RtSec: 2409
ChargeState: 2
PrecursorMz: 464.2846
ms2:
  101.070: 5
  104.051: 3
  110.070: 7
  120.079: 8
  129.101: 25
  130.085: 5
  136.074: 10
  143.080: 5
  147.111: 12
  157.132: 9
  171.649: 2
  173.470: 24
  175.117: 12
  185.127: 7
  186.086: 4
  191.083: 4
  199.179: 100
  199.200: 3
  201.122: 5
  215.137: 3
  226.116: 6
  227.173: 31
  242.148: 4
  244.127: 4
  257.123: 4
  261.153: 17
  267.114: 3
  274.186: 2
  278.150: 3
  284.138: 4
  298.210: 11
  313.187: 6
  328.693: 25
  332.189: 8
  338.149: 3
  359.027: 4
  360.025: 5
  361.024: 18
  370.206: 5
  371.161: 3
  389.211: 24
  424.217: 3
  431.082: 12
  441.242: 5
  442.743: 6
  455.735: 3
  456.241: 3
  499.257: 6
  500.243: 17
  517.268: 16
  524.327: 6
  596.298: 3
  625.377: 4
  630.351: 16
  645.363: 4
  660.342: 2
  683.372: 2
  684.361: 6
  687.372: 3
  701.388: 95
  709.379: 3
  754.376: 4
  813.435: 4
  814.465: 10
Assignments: y1 +K 147.111, y2 +N 261.153, y3 +A 332.189, y4 +G 389.211, y5 +Q 517.268, y6 +L 630.351, y7 +A 701.388, y8 +I 814.465, b2 +LI 227.173, b3 +A 298.210, y1-H2O 129.101, y1-NH3 130.085, y2-NH3 244.127, y5-NH3 500.243, y7-NH3 684.361, a2 199.179, int. IA-CO 157.132, int. IA 185.127, int. QG 186.086, int. LQ 242.148, int. QGA 257.123, int. ALQG 370.206, int. QGAN 371.161, imm(Q) 101.070
Peptide call: LIALQGANK
Conf.: 0.99
Modifications: none
Theoretical neutral mass: 926.5549 Da
Bond coverage: 8 of 8
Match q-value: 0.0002
Measured neutral mass: 926.555 Da
Order not shown by the fragments: none

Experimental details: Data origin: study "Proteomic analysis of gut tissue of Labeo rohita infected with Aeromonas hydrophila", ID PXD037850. The sample derives from Labeo rohita. Recorded for this sample: material: intestine tissue; treatment: vehicle (PBS injection); time: 48 hours post infection. The peptides result from digestion with trypsin. Precursors were fragmented using HCD; instrument: Orbitrap Fusion.